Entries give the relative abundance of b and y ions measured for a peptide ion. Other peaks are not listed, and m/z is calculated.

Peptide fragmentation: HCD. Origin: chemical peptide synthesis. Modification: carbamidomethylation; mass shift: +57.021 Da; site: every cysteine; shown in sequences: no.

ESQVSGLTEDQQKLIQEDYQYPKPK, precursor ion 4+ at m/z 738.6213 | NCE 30
147.113:1837 y1
217.082:1090 b2
244.166:9106 y2
254.150:1112 y6^3
316.692:586 y5^2
345.140:6147 b3
372.261:1626 y3
444.209:2201 b4
462.253:2254 y7^2
469.313:9999 y4
584.288:880 y9^2
593.321:917 y14^3
632.377:6103 y5
648.317:2678 y10^2
674.349:2038 y16^3
701.346:1172 b7
717.364:2474 y17^3
751.046:5170 y18^3
760.435:3122 y6
772.384:1028 b14^2
788.741:1907 y19^3
807.748:2673 y20^3
825.448:2342 y13^2
836.759:5380 y21^3
869.782:1296 y22^3
889.478:1634 y14^2
923.499:4743 y7
953.507:1520 y15^2
1011.021:3398 y16^2
1038.526:3296 y8
1075.542:5507 y17^2
1126.066:8500 y18^2
1167.568:3542 y9
1182.608:1304 y19^2
1254.635:1853 y21^2
1295.627:5483 y10
1408.711:1361 y11

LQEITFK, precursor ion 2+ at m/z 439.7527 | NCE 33
147.113:3899 y1
242.150:4294 b2
294.181:4299 y2
371.193:1318 b3
383.211:408 y6^2
395.229:6591 y3
484.277:220 b4
508.313:2763 y4
637.356:9999 y5
765.414:4777 y6

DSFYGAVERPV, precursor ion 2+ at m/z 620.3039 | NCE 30
118.086:29 y1
203.066:540 b2
215.139:1167 y2
350.135:1344 b3
371.240:734 y3
445.740:237 y8^2
500.283:1955 y4
513.198:118 b4
519.274:120 y9^2
570.219:117 b5
599.351:2541 y5
641.257:278 b6
670.388:1852 y6
727.410:9999 y7
740.325:51 b7
890.473:4816 y8
1025.469:666 b9
1037.542:395 y9

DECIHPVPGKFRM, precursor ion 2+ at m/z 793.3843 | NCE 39
150.058:372 y1
245.077:1582 b2
306.159:297 y2
368.202:504 y6^2
405.107:5048 b3
453.228:358 y3
466.263:105 y8^2
518.192:282 b4
534.792:310 y9^2
581.323:163 y4
638.344:270 y5
655.250:923 b5
735.397:3835 y6
752.303:215 b6
834.465:751 y7
851.372:129 b7
931.518:9999 y8
1068.577:1584 y9
1181.661:209 y10

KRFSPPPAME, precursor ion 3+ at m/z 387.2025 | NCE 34
148.060:9999 y1
216.640:27 b3^2
260.156:105 b4^2
279.101:994 y2
285.203:114 b2
308.682:2423 b5^2
350.138:41 y3
357.208:7807 b6^2
405.735:2390 b7^2
441.253:1615 b8^2
519.304:205 b4
616.357:953 b5
641.296:45 y6
713.409:246 b6
810.462:51 b7
881.499:956 b8